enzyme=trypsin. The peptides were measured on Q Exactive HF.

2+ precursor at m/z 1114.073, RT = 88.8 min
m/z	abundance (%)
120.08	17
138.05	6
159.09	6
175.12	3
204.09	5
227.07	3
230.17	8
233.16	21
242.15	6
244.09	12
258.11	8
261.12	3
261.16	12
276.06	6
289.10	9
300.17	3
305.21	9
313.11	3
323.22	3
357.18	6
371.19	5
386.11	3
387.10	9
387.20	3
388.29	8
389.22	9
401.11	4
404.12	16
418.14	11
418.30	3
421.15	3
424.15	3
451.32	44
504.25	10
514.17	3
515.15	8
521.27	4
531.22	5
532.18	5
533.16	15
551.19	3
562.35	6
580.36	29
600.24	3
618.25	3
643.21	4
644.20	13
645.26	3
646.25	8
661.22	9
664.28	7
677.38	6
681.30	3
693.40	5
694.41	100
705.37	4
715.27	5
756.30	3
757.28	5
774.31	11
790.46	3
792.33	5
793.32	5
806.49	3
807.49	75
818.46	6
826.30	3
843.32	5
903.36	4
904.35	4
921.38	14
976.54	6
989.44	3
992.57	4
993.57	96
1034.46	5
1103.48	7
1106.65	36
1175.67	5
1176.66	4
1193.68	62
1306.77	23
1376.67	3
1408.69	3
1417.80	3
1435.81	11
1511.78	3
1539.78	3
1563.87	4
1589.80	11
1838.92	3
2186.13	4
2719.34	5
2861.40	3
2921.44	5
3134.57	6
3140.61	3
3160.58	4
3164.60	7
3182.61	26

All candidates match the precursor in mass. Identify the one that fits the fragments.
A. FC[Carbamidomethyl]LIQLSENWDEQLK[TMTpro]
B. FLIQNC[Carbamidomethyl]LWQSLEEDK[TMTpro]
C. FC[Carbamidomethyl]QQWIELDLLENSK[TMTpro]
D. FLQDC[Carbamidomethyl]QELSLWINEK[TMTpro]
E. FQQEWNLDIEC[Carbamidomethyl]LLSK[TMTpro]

Pick D, FLQDC[Carbamidomethyl]QELSLWINEK[TMTpro]. b and y ions with a match: 1 for A, 2 for B, 1 for C, 18 for D and 1 for E.

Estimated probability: 0.99
Matched peaks: 120.08 [immonium F], 159.09 [immonium W], 233.16 [a2], 242.15 [int. LQ], 244.09 [int. QD], 258.11 [int. QE], 261.16 [b2], 276.06 [int. DC[Carbamidomethyl]], 289.10 [int. C[Carbamidomethyl]Q], 300.17 [int. LW], 305.21 [intact tag], 357.18 [int. LQD], 371.19 [int. QEL], 387.20 [int. SLW], 389.22 [b3], 404.12 [int. QDC[Carbamidomethyl]], 418.14 [int. C[Carbamidomethyl]QE], 451.32 [y1], 504.25 [b4], 531.22 [int. C[Carbamidomethyl]QEL], 532.18 [int. QDC[Carbamidomethyl]Q], 533.16 [int. DC[Carbamidomethyl]QE], 562.35 [y2-H2O], 580.36 [y2], 664.28 [b5], 677.38 [y3-NH3], 694.41 [y3], 790.46 [y4-NH3], 792.33 [b6], 807.49 [y4], 903.36 [b7-H2O], 904.35 [b7-NH3], 921.38 [b7], 976.54 [y5-NH3], 993.57 [y5], 1034.46 [b8], 1103.48 [b9-H2O], 1106.65 [y6], 1175.67 [y7-H2O], 1176.66 [y7-NH3], 1193.68 [y7], 1306.77 [y8], 1417.80 [y9-H2O], 1435.81 [y9], 1563.87 [y10], 1838.92 [y12]